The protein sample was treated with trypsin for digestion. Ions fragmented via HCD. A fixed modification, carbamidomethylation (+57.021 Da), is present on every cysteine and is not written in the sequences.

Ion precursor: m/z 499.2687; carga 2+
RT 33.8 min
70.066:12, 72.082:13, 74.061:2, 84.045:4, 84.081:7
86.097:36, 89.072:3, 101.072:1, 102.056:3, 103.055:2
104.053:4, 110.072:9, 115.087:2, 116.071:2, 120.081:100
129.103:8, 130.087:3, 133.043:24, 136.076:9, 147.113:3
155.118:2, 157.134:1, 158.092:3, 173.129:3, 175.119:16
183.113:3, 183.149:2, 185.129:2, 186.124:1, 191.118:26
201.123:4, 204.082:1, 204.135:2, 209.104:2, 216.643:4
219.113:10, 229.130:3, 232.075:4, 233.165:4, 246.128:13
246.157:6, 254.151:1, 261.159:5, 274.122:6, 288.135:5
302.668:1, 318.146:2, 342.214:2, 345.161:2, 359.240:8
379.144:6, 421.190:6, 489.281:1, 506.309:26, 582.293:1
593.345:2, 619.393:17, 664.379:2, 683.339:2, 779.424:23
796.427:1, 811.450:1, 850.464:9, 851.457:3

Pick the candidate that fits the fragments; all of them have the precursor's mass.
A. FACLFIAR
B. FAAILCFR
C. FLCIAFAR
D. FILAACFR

FACLFIAR, candidate A. b and y ions with a match: 9 for A, 4 for B, 5 for C and 3 for D.

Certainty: confident, 99%
Identified fragments: 175.119 [y1 +R], 246.157 [y2 +A], 359.240 [y3 +I], 506.309 [y4 +F], 619.393 [y5 +L], 779.424 [y6 +C], 850.464 [y7 +A], 219.113 [b2 +FA], 379.144 [b3 +C], 158.092 [y1-NH3], 229.130 [y2-NH3], 342.214 [y3-NH3], 489.281 [y4-NH3], 191.118 [a2], 157.134 [internal IA-CO], 185.129 [internal IA], 204.082 [internal AC-CO], 232.075 [internal AC], 233.165 [internal LF-CO], 246.128 [internal CL-CO], 261.159 [internal LF], 274.122 [internal CL], 345.161 [internal ACL], 421.190 [internal CLF], 86.097 [imm. L/I], 120.081 [imm. F], 133.043 [imm. C(cam)]